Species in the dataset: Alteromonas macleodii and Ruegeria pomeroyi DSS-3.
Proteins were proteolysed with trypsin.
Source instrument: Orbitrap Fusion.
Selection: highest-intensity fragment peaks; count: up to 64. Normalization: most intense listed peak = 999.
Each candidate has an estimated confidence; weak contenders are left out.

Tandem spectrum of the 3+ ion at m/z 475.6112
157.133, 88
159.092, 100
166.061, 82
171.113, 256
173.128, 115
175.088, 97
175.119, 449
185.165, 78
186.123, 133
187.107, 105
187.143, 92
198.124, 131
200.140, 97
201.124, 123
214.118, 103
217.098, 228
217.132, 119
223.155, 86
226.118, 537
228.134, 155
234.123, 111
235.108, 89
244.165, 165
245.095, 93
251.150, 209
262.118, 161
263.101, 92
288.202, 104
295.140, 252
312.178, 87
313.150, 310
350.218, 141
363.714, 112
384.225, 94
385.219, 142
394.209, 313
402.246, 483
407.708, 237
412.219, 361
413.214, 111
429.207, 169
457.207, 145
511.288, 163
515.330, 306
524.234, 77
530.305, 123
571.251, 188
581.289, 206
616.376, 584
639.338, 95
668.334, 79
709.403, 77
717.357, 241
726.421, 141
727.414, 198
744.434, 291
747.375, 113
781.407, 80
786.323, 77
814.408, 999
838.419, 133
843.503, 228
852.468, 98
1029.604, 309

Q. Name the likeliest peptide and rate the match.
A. AVPQSVVQTINIR (confidence 99%)

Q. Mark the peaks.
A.
616.376: y5
402.246: y3
175.119: y1
412.219: int VPQS
313.150: int PQS
1029.604: y9
515.330: y4
744.434: y6
171.113: b2
295.140: int PQS-H2O
843.503: y7
727.414: y6-NH3
511.288: int PQSVV
385.219: y3-NH3
726.421: y6-H2O
363.714: y6-H2O(2+)
288.202: y2

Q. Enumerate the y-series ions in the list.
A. y1, y2, y3, y4, y5, y6, y7 and y9.